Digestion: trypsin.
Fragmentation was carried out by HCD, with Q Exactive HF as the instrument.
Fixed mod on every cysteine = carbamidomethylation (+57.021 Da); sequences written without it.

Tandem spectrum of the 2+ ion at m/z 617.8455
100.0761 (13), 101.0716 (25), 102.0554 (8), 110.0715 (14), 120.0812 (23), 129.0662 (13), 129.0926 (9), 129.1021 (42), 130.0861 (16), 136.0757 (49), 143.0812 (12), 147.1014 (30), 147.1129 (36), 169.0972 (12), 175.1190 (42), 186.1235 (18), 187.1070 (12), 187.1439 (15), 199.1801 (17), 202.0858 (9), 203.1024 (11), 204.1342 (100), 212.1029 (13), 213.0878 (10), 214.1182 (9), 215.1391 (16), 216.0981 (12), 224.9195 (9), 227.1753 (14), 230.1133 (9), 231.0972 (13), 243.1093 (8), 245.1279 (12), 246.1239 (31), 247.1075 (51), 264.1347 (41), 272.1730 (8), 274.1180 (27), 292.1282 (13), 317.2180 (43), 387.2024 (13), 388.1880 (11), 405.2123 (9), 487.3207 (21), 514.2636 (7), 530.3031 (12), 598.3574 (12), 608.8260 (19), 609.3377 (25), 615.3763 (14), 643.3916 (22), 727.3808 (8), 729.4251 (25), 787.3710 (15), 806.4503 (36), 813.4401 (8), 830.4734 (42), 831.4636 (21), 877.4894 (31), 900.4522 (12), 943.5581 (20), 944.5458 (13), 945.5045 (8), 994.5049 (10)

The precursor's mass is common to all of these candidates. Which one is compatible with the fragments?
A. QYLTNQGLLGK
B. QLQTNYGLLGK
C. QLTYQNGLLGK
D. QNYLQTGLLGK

Option A.

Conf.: 0.99
Peaks accounted for: 101.0716 -> a1 | 129.1021 -> y1-H2O | 130.0861 -> y1-NH3 | 136.0757 -> imm(Y) | 147.1129 -> y1 | 186.1235 -> y2-H2O | 187.1070 -> y2-NH3 | 187.1439 -> int(LT-CO) | 199.1801 -> int(LL-CO) | 204.1342 -> y2 | 215.1391 -> int(LT) | 216.0981 -> int(TN) | 227.1753 -> int(LL) | 243.1093 -> int(NQ) | 264.1347 -> a2 | 274.1180 -> b2-H2O | 292.1282 -> b2 | 317.2180 -> y3 | 387.2024 -> b3-H2O | 388.1880 -> b3-NH3 | 405.2123 -> b3 | 487.3207 -> y5 | 598.3574 -> y6-NH3 | 615.3763 -> y6 | 729.4251 -> y7 | 787.3710 -> b7-H2O | 813.4401 -> y8-NH3 | 830.4734 -> y8 | 900.4522 -> b8-H2O | 943.5581 -> y9